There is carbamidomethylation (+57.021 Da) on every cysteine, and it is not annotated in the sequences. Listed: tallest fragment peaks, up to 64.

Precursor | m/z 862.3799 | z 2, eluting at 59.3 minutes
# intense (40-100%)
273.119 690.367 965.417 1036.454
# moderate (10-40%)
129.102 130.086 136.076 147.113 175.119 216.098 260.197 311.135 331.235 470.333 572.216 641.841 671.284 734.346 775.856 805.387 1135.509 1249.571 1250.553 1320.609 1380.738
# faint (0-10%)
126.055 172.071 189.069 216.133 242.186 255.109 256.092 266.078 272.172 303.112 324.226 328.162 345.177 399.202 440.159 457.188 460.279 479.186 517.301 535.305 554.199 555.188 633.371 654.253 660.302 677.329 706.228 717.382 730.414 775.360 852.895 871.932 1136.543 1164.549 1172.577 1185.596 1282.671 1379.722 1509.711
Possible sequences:
1. TNGMANVACAGCGEAIK [99%]
Monoisotopic mass: 1722.7488 Da
Precursor error: -2.0 ppm
Matched intensity: 59%
Species: Nematostella vectensis
Precursor neutral mass: 1722.745 Da
Order not fixed by the main ion series: T1-N2, N6-V7
Matched peaks: y10 (1036.45); b3 (273.12); y9 (965.42); y1-H2O (129.10); y12 (1249.57); y1 (147.11); y7 (734.35); y13 (1320.61); y8 (805.39); b2 (216.10); y2 (260.20); b6-NH3 (572.22); b7-NH3 (671.28); y1-NH3 (130.09); y3 (331.24); y2-H2O (242.19); y5 (517.30); GM internal (189.07); y4 (460.28); NGM internal (303.11); NG internal (172.07); y6 (677.33); b5-H2O (457.19); b3-H2O (255.11); y6-NH3 (660.30); b3-NH3 (256.09)

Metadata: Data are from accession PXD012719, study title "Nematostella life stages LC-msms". The origin of the sample is Nematostella vectensis. The protease here was trypsin. Note that the data were acquired on Q Exactive with HCD fragmentation.